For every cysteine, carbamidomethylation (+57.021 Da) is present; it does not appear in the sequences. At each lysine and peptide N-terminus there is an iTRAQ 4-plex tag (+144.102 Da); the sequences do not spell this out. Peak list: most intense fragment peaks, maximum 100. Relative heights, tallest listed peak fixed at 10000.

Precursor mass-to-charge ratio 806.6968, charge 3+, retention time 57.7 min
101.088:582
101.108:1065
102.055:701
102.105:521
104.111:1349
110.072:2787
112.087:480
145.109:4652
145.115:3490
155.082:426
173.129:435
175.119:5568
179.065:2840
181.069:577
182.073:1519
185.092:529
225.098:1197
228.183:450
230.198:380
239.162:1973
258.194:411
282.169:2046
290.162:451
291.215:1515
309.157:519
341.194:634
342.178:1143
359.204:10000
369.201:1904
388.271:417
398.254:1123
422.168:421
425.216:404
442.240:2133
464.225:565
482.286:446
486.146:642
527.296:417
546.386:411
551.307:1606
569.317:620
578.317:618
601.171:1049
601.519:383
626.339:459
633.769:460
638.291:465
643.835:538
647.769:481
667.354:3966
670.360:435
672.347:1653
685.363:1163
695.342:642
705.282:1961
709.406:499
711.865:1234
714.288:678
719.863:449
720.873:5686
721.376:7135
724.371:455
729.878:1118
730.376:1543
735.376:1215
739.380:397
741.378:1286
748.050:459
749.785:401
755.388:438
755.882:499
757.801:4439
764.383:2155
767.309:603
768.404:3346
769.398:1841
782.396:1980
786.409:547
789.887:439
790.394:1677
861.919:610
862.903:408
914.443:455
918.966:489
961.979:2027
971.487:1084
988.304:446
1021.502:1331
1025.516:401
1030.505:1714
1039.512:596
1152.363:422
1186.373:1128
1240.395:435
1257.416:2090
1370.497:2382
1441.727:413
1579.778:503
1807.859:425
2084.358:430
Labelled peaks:
175.12 y1
359.20 y3
282.17 b1
369.20 b2
482.29 b3
569.32 b4
626.34 b5
341.19 y3-H2O
342.18 y3-NH3
442.24 y4-H3PO4
667.35 y6-H3PO4
768.40 y7-H3PO4
578.32 y9-H3PO4 2+
643.84 y10-H3PO4 2+
672.35 y11-H3PO4 2+
720.87 y12-H3PO4 2+
764.38 y13-H3PO4 2+
551.31 b4-H2O
782.40 b7-H3PO4
670.36 b11-H3PO4 2+
110.07 immonium H
112.09 immonium R-NH3
145.11 tag ion
721.38 y12-H3PO4 2+ isotope
Sequence: HSLSGS[Phospho]SPGMKDTPQT[Phospho]PSR
Confidence: low
Could also be: HSLSGSS[Phospho]PGMKDTPQT[Phospho]PSR (low)
Localization is not certain.
From protein: Serine/arginine repetitive matrix protein 2 (Srrm2, Q8BTI8); Residues: 1413-1431; Neutral mass: 2417.069 Da

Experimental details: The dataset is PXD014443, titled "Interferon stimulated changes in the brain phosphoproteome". The material is from Mus musculus. Recorded for this sample: material: primary astrocytes; extract: singly phosphorylated peptides; fraction: 2. Protease: trypsin. Run on Q Exactive.